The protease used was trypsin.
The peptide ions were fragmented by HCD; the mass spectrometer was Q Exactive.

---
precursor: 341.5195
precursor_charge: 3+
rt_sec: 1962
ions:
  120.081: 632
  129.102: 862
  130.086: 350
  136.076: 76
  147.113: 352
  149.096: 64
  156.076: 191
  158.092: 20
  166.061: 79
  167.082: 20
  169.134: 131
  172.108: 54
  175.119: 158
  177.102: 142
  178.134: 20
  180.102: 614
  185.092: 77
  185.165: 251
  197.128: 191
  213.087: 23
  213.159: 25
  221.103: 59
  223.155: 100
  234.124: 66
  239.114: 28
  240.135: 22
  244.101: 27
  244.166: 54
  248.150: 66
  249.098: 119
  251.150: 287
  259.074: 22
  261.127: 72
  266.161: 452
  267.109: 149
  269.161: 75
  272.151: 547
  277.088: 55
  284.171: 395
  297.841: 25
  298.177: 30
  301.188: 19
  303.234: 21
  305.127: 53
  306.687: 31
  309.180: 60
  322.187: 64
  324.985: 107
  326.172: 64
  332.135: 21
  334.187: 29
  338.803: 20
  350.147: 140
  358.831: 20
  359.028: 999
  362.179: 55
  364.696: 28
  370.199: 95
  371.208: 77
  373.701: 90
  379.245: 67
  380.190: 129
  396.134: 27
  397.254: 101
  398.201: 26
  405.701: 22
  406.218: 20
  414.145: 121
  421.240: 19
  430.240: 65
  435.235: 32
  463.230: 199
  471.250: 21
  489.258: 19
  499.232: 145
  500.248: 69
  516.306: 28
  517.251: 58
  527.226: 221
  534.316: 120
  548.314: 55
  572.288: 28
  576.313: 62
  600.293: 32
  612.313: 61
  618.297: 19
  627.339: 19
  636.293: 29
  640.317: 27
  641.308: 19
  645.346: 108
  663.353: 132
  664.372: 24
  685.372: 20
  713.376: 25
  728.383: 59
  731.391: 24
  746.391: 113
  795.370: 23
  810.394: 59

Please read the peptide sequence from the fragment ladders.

The precursor at m/z 341.5195 with charge 3+ has a neutral mass of 1021.537 Da.

Here is the y series, read from the C-terminus and starting from water plus a proton (19.018):
y1 147.113: +128.095 = K
y2 284.171: +137.058 = H
y3 397.254: +113.083 = L/I
y4 534.316: +137.062 = H
y5 663.353: +129.037 = E
y6 810.394: +147.041 = M(+15.99)
Last y ion to whole peptide (MH+): 212.15 = a gap (could be L/I + V, in either order)

The steps fix (212.15 Da)M[Oxidation]EHLHK, where a mass stands for residues that they leave open. Read L as L or I.

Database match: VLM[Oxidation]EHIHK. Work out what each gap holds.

212.15 Da is VL, whose residues add up to 212.152.
Its calculated mass is 1021.538 Da, and the precursor gives 1021.537.

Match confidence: confident
Peak labels:
y1-18 129.102
y1-17 130.086
y1 147.113
a2 185.165
b2 213.159
y2-18 266.161
y2 284.171
b6^2+ 370.199
y6-64^2+ 373.701
y3-18 379.245
y3 397.254
y6^2+ 405.701
y4-18 516.306
y4 534.316
y5-18 645.346
y5 663.353
y6-64 746.391
y6 810.394